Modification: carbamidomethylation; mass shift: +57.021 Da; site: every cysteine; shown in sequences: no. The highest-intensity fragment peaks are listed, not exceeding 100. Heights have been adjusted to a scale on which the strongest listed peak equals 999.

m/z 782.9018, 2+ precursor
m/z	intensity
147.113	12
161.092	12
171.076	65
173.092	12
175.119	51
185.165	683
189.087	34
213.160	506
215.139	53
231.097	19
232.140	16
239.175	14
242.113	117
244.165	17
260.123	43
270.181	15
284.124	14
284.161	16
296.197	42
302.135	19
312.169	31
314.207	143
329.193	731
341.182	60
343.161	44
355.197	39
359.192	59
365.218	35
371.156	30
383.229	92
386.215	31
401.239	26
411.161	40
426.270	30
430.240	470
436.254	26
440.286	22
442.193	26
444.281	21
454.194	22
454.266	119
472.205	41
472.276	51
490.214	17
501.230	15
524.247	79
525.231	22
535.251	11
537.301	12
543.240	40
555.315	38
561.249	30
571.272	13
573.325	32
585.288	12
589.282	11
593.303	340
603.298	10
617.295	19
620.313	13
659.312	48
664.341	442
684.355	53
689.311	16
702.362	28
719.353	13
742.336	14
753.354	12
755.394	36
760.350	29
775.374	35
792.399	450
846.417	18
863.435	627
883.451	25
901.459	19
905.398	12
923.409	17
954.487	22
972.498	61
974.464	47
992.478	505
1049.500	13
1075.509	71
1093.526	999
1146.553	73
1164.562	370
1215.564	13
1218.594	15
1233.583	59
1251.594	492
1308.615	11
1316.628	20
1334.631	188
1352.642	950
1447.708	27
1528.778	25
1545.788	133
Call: VITSATEAQAYTPGR [0.99]
Modified residues: none
Chemical formula: C67H109N19O24
Theoretical neutral mass: 1563.7893 Da
Precursor error: -0.2 ppm
Bonds covered: 13 of 14
Precursor neutral mass: 1563.789 Da
Residues the ladder does not order: V1-I2
Annotation: 161.092 = internal TS-CO, 171.076 = internal TS-H2O, 173.092 = internal AT, 175.119 = y1, 185.165 = a2, 189.087 = internal TS, 213.160 = b2, 215.139 = internal IT, 231.097 = internal TE, 232.140 = y2, 242.113 = internal TSA-H2O, 260.123 = internal TSA, 284.124 = internal ATE-H2O, 296.197 = b3-H2O, 302.135 = internal ATE, 312.169 = y3-NH3, 314.207 = b3, 329.193 = y3, 383.229 = b4-H2O, 401.239 = b4, 430.240 = y4, 444.281 = a5, 454.266 = b5-H2O, 472.276 = b5, 555.315 = b6-H2O, 573.325 = b6, 593.303 = y5, 617.295 = y12-H2O++, 664.341 = y6, 684.355 = b7-H2O, 702.362 = b7, 755.394 = b8-H2O, 775.374 = y7-NH3, 792.399 = y7, 846.417 = y8-NH3, 863.435 = y8, 883.451 = b9-H2O, 901.459 = b9, 954.487 = b10-H2O, 972.498 = b10, 974.464 = y9-H2O, 992.478 = y9, 1075.509 = y10-H2O, 1093.526 = y10, 1146.553 = y11-H2O, 1164.562 = y11, 1218.594 = b12-H2O, 1233.583 = y12-H2O, 1251.594 = y12, 1316.628 = b13-NH3, 1334.631 = y13-H2O, 1352.642 = y13, 1447.708 = y14-H2O

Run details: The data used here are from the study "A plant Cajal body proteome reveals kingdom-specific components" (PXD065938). Sample source (organism): Nicotiana benthamiana. The sample: material: leaf nuclear fractions and isolated Cajal bodies; extract: fluorescence-activated sorted nuclei and particles, crosslink reversed; method: label-free, Orbitrap Exploris 480, top20 HCD; pooled peak list. The peptides come from proteins digested with trypsin. Fragment m/z values are singly charged equivalents where a charge could be assigned, and as recorded otherwise.